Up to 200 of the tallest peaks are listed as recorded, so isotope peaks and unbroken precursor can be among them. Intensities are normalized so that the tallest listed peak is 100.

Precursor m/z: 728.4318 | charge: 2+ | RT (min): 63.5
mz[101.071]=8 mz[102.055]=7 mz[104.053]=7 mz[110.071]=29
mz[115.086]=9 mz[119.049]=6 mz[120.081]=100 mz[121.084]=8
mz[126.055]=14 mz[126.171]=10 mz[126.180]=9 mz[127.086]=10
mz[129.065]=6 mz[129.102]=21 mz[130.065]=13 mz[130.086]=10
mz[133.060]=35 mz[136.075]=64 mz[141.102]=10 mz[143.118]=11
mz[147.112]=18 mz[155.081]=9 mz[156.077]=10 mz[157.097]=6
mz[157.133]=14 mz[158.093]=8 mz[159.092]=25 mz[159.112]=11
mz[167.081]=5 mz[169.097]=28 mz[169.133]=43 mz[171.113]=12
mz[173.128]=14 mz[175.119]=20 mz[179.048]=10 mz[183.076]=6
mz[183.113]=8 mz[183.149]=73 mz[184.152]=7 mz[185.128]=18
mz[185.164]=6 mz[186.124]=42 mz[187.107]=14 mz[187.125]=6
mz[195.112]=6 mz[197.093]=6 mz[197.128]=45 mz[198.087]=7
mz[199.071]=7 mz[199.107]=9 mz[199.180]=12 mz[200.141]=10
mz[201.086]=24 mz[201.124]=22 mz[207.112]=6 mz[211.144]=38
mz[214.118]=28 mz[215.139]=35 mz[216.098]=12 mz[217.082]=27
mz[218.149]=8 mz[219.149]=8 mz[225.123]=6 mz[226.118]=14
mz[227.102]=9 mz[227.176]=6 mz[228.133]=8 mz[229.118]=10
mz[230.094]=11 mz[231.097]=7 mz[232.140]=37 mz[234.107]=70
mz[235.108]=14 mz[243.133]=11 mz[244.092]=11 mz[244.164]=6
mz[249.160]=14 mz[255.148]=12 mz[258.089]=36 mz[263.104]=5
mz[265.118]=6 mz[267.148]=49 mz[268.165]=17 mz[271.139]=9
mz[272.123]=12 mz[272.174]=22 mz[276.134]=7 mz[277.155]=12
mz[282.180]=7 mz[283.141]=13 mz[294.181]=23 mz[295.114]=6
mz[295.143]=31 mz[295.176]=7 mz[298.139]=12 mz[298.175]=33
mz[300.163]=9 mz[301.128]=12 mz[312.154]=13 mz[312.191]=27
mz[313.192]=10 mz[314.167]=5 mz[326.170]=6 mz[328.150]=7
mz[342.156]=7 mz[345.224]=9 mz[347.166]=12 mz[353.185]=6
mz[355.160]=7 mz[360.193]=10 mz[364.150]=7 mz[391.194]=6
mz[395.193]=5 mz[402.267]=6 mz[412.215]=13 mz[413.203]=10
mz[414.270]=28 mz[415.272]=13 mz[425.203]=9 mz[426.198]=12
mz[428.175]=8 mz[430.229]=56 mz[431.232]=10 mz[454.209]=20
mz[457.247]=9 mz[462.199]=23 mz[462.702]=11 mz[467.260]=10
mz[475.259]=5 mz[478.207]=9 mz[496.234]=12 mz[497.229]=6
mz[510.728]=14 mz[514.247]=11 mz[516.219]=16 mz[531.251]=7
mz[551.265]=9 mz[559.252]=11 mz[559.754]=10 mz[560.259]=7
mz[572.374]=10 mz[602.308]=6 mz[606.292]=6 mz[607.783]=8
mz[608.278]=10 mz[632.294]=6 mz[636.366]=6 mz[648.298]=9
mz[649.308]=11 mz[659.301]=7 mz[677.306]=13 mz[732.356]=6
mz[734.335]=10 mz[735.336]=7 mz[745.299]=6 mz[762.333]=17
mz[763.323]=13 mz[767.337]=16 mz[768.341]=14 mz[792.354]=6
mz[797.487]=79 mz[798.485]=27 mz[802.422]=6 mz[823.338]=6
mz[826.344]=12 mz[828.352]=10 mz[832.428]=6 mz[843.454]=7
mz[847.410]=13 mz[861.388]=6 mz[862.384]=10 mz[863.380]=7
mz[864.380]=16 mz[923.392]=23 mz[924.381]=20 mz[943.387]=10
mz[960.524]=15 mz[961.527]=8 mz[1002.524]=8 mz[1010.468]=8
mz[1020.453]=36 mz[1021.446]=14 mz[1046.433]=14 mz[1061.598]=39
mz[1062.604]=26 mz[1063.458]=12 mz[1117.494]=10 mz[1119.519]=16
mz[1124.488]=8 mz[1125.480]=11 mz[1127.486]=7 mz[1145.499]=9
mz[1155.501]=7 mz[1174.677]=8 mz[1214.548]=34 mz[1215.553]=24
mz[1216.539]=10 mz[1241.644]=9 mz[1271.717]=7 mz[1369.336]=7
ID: LAPITYPQGLALAK, probability 0.90
Monoisotopic mass: 1454.8497 Da
Precursor error: -0.4 ppm
Intensity explained: 13%
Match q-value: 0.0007
Protein: Ras-related C3 botulinum toxin substrate 2 (RAC2, P15153)
Residues: 134-147
Taxon: Homo sapiens
Observed mass: 1454.849 Da
Ions assigned:
m/z 797.487: y8
m/z 136.075: imm Y
m/z 1061.598: y10
m/z 798.485: y8 13C
m/z 1062.604: y10 13C
m/z 201.124: y2-17
m/z 129.102: y1-18
m/z 147.112: y1
m/z 185.128: b2
m/z 157.133: a2
m/z 572.374: y6
m/z 130.086: y1-17
m/z 101.071: imm Q
m/z 1174.677: y11
m/z 218.149: y2
m/z 282.180: b3
m/z 636.366: y12^2
m/z 402.267: y4

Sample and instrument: Origin (species): Homo sapiens. Experimental condition: material: saliva. Proteins were cut into peptides with trypsin. Acquired on Q Exactive with HCD.